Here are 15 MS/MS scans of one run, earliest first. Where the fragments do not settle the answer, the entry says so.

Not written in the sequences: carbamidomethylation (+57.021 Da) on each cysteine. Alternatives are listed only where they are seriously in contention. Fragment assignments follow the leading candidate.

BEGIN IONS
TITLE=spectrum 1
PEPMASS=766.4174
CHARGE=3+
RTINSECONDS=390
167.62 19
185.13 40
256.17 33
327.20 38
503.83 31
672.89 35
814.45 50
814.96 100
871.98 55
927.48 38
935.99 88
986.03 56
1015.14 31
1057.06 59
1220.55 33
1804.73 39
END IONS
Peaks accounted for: y20^2 = 1057.06 | y18^2 = 986.03 | y16^2 = 871.98 | y15^2 = 814.45 | b2 = 185.13 | b4 = 327.20 | y17-H2O^2 = 927.48 | y12^2 = 672.89 | b3 = 256.17
Likeliest peptide: AIAAVEN[Deamidated]PADVVVVSARPYAQR, 80%

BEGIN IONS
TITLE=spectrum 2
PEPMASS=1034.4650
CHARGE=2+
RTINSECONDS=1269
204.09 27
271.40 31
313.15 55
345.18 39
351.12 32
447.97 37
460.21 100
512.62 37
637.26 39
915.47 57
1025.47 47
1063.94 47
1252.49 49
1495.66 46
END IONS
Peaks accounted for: b4 = 460.21 | b3-H2O = 313.15 | y10 = 1252.49 | parent-NH3^2 = 1025.47 | y3-H2O = 345.18 | y5 = 637.26
Likeliest peptide: TTQEINKEDEELCNESK isolated at M+1, 60%

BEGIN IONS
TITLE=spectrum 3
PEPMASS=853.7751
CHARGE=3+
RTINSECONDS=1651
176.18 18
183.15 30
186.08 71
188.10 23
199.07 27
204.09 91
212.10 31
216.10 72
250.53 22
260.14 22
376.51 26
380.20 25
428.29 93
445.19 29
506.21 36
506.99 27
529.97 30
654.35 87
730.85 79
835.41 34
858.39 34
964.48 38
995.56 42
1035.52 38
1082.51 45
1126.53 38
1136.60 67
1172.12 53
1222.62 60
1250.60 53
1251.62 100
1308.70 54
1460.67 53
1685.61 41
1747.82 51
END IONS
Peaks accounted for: y4 = 428.29 | y12^2 = 654.35 | b2 = 216.10 | a13 = 1222.62 | b13 = 1250.60 | b11 = 1082.51 | y9 = 995.56 | b2-NH3 = 199.07 | a2 = 188.10
Likeliest peptide: NTAGTERPPASPAPNTSTIEHPLAK isolated at M+2, 55%

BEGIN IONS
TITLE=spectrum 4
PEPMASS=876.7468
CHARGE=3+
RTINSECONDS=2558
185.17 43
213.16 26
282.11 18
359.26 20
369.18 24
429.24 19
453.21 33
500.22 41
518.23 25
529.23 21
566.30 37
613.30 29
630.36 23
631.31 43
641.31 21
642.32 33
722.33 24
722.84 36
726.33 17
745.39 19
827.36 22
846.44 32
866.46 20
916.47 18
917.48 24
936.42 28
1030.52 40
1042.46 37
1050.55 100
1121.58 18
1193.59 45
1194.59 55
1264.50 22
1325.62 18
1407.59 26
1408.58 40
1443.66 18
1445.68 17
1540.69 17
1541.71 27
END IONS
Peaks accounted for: y10 = 1050.55 | b9 = 1042.46 | b5 = 566.30 | b4 = 453.21 | b12 = 1407.59 | b7 = 827.36 | int. PSTGGE = 529.23 | y8 = 866.46 | int. TDVI = 429.24 | y11 = 1121.58 | b6 = 726.33
Likeliest peptide: HTDVICTSQYSDVAPSTGGEIVYK isolated at M+1, 85%
Monoisotopic mass: 2626.2221 Da
Cleavages seen: 9 of 23
Residues whose order the peaks leave open: H1-V4, S8-Q9, Y10-D12, P15-S16, T17-K24

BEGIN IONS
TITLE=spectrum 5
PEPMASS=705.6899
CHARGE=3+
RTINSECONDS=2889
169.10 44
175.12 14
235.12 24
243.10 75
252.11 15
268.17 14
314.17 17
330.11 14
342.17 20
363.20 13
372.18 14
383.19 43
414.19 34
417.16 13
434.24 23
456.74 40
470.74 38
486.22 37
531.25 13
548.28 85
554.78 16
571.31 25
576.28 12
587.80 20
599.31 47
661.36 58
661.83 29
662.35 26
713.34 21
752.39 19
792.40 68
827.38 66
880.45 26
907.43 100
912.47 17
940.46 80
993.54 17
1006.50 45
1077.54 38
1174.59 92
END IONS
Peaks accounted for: y11 = 1174.59 | b9 = 940.46 | b8 = 827.38 | int. DGLP = 383.19 | b9^2 = 470.74 | y10 = 1077.54 | b8^2 = 414.19 | y11^2 = 587.80 | a9 = 912.47 | y1 = 175.12 | int. GLP = 268.17
Likeliest peptide: NGRGRNDGLPTLASADNETR isolated at M+1, 35%

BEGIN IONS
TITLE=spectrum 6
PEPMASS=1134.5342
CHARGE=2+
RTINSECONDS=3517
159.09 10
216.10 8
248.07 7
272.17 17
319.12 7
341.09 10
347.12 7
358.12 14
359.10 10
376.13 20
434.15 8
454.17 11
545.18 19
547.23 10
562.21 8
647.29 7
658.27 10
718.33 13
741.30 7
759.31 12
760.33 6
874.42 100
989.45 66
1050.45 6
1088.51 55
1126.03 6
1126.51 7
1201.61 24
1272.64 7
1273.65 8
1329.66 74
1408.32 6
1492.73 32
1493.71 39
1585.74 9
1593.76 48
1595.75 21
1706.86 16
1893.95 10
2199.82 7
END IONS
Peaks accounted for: y8 = 874.42 | y13 = 1329.66 | y9 = 989.45 | y10 = 1088.51 | y15 = 1593.76 | y14 = 1492.73 | y11 = 1201.61 | b3 = 376.13 | b4-NH3 = 545.18 | y2 = 272.17 | y16 = 1706.86 | b3-H2O = 358.12 | y6 = 718.33 | b6-NH3 = 759.31 | b3-NH3 = 359.10 | b5-NH3 = 658.27 | int. SCWL = 547.23 | imm. W = 159.09 | b2 = 216.10 | int. SCW = 434.15 | b4 = 562.21 | y12+i = 1273.65 | int. CW = 347.12 | int. CW-CO = 319.12 | int. SC = 248.07 | y12 = 1272.64 | b9-NH3 = 1050.45 | parent-NH3^2 = 1126.03
Likeliest peptide: QSCWLTYGAIVN[Deamidated]GVCGQTPR, 99%
Monoisotopic mass: 2267.0463 Da
Cleavages seen: 13 of 19
Residues whose order the peaks leave open: Q1-S2, G13-V14, C15-T18, P19-R20

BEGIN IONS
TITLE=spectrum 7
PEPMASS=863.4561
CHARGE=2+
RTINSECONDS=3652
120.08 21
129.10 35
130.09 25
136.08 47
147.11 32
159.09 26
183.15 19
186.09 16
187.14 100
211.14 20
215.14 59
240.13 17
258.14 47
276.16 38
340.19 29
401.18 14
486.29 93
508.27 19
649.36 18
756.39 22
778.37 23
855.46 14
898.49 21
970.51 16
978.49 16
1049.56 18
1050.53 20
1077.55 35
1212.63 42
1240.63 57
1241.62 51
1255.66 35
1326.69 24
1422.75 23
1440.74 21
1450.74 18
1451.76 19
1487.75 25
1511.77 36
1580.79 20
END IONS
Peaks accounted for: a2 = 187.14 | y4 = 486.29 | b2 = 215.14 | b12 = 1240.63 | y2-H2O = 258.14 | imm. Y = 136.08 | a12 = 1212.63 | y2 = 276.16 | y14 = 1511.77 | y1-H2O = 129.10 | b11 = 1077.55 | y11 = 1255.66 | y1 = 147.11 | int. PLE = 340.19 | y1-NH3 = 130.09 | y12 = 1326.69 | b8 = 778.37 | y14^2 = 756.39 | y13 = 1440.74 | int. PL = 211.14 | int. PL-CO = 183.15 | a11 = 1049.56 | y5 = 649.36 | int. AN = 186.09 | b10 = 978.49
Likeliest peptide: TLANAGLDLSVYPLEK and a sodium ion in place of a proton (+21.982 Da), position not fixed by the fragments, 90%

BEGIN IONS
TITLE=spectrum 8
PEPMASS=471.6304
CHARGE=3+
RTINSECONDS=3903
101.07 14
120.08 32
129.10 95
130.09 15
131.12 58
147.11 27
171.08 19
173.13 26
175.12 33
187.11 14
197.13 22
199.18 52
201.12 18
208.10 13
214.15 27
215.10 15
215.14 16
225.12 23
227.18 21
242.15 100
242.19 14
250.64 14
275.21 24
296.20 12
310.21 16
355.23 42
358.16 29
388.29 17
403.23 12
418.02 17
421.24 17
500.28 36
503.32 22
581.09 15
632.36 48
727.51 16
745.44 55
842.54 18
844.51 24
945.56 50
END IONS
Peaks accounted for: b2 = 242.15 | y1-H2O = 129.10 | y8 = 945.56 | b3 = 355.23 | int. LDE = 358.16 | a2 = 214.15 | y1 = 147.11 | b2-NH3 = 225.12 | y1-NH3 = 130.09 | y2-H2O = 242.19 | a1 = 101.07
Likeliest peptide: QILLDETLKVIK, 80%

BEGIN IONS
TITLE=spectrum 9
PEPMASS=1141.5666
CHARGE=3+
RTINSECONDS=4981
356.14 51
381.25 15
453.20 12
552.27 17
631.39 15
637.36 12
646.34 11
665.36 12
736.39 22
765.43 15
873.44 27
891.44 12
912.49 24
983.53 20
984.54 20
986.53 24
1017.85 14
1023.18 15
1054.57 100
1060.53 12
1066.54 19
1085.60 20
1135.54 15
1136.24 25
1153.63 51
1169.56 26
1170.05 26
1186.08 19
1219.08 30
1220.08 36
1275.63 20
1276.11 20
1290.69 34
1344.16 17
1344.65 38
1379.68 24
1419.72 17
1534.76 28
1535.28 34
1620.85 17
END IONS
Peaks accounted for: y9 = 1054.57 | b3 = 356.14 | y10 = 1153.63 | y23^2+i = 1344.65 | y11 = 1290.69 | y21^2 = 1219.08 | b8 = 873.44 | y20^2 = 1169.56 | b9 = 986.53 | y7 = 912.49 | y24^2 = 1379.68 | b7 = 736.39 | y8+i = 984.54 | y8 = 983.53 | y22^2 = 1275.63 | b10 = 1085.60 | b5 = 552.27 | y23^2 = 1344.16 | int. PVLA = 381.25 | y27^3 = 1023.18 | y6 = 765.43 | b20^2 = 1135.54 | int. PVLAHI = 631.39 | b6 = 665.36 | a6 = 637.36 | b4 = 453.20
Likeliest peptide: PEEPVLAHIVSQMENESNQHVAAFTYNVLR, 90%
Monoisotopic mass: 3421.6725 Da
Cleavages seen: 14 of 29
Residues whose order the peaks leave open: P1-E3, S11-Q19, T25-R30

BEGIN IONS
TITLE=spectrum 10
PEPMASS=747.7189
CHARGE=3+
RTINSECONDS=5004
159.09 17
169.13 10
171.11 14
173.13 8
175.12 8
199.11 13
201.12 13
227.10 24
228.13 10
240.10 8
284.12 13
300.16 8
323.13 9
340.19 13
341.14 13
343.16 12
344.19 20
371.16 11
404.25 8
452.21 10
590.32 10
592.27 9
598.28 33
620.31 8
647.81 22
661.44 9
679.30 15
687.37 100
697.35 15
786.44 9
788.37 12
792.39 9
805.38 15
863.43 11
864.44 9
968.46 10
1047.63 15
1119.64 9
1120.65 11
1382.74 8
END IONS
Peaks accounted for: y7 = 687.37 | y7^2 = 344.19 | imm. W = 159.09 | b6 = 805.38 | y2-NH3 = 201.12 | int. PGE = 284.12 | int. PEL = 340.19 | b6-NH3 = 788.37 | int. LDN = 343.16 | int. PGES = 371.16 | b7 = 968.46 | y6 = 590.32 | y8 = 786.44 | y4 = 404.25
Likeliest peptide: WYLDNIYPELFVPGESVAK isolated at M+1, 90%
Monoisotopic mass: 2239.1201 Da
Cleavages seen: 6 of 18
Residues whose order the peaks leave open: W1-I6, P8-F11, G14-E15, S16-K19

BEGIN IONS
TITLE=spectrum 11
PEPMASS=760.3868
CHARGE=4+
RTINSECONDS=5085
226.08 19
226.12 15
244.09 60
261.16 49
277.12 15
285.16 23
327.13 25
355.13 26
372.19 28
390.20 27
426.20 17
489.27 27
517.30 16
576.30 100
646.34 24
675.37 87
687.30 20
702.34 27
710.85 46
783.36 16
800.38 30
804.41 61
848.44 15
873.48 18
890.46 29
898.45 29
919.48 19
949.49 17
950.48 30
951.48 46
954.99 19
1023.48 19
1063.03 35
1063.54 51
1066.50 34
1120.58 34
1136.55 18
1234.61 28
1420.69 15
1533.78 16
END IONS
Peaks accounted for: b2 = 244.09 | y18^2+i = 1063.54 | y18^2 = 1063.03 | b7 = 800.38 | y15^2 = 898.45 | y7 = 890.46 | b3-H2O = 327.13 | y5 = 646.34 | b6 = 687.30 | y16^2 = 954.99 | b2-H2O = 226.08 | b4-H2O = 426.20 | y4 = 517.30 | b7-NH3 = 783.36
Likeliest peptide: NETVDQLITDLGQLHQDNLMLEEQIK isolated at M+1, 90%
Monoisotopic mass: 3036.5074 Da
Cleavages seen: 9 of 25
Residues whose order the peaks leave open: N1-E2, T3-Q6, T9-D10, G12-L19, M20-L21, E23-K26

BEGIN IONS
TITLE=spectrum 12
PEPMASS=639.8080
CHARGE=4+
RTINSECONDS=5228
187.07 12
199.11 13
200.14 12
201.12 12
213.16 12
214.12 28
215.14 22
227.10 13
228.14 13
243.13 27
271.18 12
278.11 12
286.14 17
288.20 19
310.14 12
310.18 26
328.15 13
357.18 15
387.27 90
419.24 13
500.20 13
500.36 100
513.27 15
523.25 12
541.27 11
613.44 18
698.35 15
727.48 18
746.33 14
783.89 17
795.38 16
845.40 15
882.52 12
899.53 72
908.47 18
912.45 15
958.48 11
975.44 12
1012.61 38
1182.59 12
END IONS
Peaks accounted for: y2 = 310.18 | y14^2 = 783.89 | y7 = 845.40 | y17^2 = 912.45 | y6 = 746.33 | y10 = 1182.59 | y8 = 958.48
Likeliest peptide: AEFPESADAAGDVLSHLVSSFDYK isolated at M+1, 90%
Monoisotopic mass: 2554.1864 Da
Cleavages seen: 7 of 23
Residues whose order the peaks leave open: A1-A7, D8-A10, G11-L14, S15-H16, S19-D22, Y23-K24

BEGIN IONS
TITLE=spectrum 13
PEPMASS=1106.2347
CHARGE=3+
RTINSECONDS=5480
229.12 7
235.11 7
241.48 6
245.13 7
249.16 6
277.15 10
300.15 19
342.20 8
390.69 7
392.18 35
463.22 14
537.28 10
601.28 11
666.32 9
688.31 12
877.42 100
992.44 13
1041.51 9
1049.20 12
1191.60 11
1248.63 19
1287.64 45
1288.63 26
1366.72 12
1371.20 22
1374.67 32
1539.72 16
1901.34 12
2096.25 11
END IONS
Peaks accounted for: y7 = 877.42 | y11 = 1287.64 | b3 = 392.18 | y12 = 1374.67 | y22^2 = 1248.63 | int. DLA = 300.15 | y8 = 992.44 | y21-NH3^2 = 1191.60 | b2 = 277.15 | y4 = 537.28 | y5 = 666.32 | int. LDL = 342.20 | int. PF = 245.13 | int. LD = 229.12 | y6^2 = 390.69 | a2 = 249.16
Likeliest peptide: YLDLAPFPPMHFIQSAISPVVDPNENFTR isolated at M+1, 90%
Monoisotopic mass: 3314.6434 Da
Cleavages seen: 10 of 28
Residues whose order the peaks leave open: Y1-L2, L4-F7, P8-I17, P19-V21, N26-R29

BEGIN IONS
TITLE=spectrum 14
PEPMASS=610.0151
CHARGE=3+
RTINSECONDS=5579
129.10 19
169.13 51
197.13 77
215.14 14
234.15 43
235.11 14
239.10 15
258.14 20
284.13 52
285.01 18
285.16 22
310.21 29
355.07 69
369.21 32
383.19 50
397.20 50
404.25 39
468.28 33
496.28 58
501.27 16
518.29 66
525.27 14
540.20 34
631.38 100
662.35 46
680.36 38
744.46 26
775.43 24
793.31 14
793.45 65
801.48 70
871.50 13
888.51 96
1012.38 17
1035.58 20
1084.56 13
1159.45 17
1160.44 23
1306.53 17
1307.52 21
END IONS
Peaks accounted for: y6 = 631.38 | y9 = 888.51 | b2 = 197.13 | y8 = 801.48 | y5 = 518.29 | b8 = 793.45 | b5 = 496.28 | int. PAD = 284.13 | a2 = 169.13 | b4 = 383.19 | b7-H2O = 662.35 | y2 = 234.15 | y4 = 404.25 | b7 = 680.36 | a5 = 468.28 | y7 = 744.46 | b8-H2O = 775.43 | int. LNG = 285.16 | int. SGL = 258.14 | y10 = 1035.58 | y1-H2O = 129.10 | y5-NH3 = 501.27 | int. FS = 235.11 | b11 = 1084.56 | y9-NH3 = 871.50
Likeliest peptide: VPADIPSLFSGLLNGLSK, 98%
Monoisotopic mass: 1827.0142 Da
Cleavages seen: 12 of 17
Residues whose order the peaks leave open: V1-P2, A3-D4, P6-S7, G15-L16, S17-K18

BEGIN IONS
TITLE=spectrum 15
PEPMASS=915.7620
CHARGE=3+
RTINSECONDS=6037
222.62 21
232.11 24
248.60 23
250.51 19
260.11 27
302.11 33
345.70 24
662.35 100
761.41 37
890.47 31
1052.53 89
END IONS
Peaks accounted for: y6 = 662.35 | y9 = 1052.53 | y7 = 761.41 | int. DW = 302.11 | b2 = 260.11 | a2 = 232.11
Likeliest peptide: CVLNWFGDWSEN[Deamidated]ALYQVGSELTR, 25% / CVLN[Deamidated]WFGDWSENALYQVGSELTR, 25%

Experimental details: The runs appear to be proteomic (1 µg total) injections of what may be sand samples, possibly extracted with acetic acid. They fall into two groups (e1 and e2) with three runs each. The proteins had been digested by trypsin. How were the ions fragmented? By HCD.